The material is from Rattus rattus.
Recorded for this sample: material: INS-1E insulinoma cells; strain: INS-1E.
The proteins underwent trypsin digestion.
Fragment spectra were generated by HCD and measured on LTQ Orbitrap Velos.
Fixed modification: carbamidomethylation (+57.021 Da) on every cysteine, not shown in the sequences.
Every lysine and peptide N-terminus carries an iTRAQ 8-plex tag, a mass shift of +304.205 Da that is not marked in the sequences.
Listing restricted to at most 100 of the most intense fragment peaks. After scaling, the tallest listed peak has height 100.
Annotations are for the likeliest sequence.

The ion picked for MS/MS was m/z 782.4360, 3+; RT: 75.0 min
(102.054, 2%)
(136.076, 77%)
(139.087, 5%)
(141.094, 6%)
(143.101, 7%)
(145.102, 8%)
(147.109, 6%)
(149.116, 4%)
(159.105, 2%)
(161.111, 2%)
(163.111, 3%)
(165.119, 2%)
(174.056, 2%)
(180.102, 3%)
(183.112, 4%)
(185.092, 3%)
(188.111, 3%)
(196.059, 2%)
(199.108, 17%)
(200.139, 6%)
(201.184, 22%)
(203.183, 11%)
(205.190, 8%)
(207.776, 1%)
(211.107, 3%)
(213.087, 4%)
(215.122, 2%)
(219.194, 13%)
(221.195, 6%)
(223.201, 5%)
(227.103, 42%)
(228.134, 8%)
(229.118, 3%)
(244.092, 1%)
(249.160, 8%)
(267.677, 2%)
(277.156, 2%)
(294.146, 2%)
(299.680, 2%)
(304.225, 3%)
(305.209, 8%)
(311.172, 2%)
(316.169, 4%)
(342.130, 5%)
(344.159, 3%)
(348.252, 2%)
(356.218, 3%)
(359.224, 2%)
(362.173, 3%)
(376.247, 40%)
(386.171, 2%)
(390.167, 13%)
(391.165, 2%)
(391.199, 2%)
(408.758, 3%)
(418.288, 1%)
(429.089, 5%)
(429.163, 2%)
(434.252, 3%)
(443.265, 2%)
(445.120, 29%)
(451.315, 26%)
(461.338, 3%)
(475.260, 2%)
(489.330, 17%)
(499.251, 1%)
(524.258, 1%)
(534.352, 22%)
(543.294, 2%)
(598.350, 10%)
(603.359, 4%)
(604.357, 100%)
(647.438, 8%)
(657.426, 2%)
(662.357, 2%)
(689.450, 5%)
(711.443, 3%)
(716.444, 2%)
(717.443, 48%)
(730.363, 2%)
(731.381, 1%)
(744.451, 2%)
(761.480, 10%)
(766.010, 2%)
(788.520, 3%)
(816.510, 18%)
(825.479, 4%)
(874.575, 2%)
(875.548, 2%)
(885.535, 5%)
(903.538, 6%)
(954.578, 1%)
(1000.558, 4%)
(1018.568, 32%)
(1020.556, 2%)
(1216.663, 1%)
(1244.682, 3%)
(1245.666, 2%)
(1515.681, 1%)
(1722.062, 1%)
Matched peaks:
- 102.054: Imm-E
- 136.076: Imm-Y
- 185.092: internal DP-CO
- 199.108: internal PE-CO
- 200.139: internal IN-CO
- 213.087: internal DP
- 227.103: internal PE
- 228.134: internal IN
- 229.118: internal LD
- 249.160: internal YI-CO
- 267.677: y2-CH4SO++
- 277.156: internal YI
- 299.680: y2++
- 305.209: tag ion
- 342.130: internal DPE
- 348.252: a1
- 356.218: y3++
- 376.247: b1
- 390.167: internal PEY
- 391.165: internal PEY isotope
- 391.199: internal YIN
- 429.163: internal SDPE
- 451.315: y1
- 461.338: a2
- 489.330: b2
- 534.352: y2-CH4SO
- 598.350: y2
- 604.357: b3
- 647.438: y3-CH4SO
- 689.450: a4
- 711.443: y3
- 717.443: b4
- 730.363: internal PEYINL
- 761.480: y4-CH4SO
- 788.520: a5
- 816.510: b5
- 825.479: y4
- 875.548: a6
- 885.535: b6-H2O
- 903.538: b6
- 1000.558: b7-H2O
- 1018.568: b7
Match: ALDLVSDPEYINLM(ox)K
Assignment confidence: secure, 99%
Calculated monoisotopic mass: 2344.2810 Da; Precursor mass error: +2.2 ppm; Matched intensity: 72%; Backbone bonds with an ion: 11 of 14; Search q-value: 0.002; Order not fixed by the main ion series: P8-I11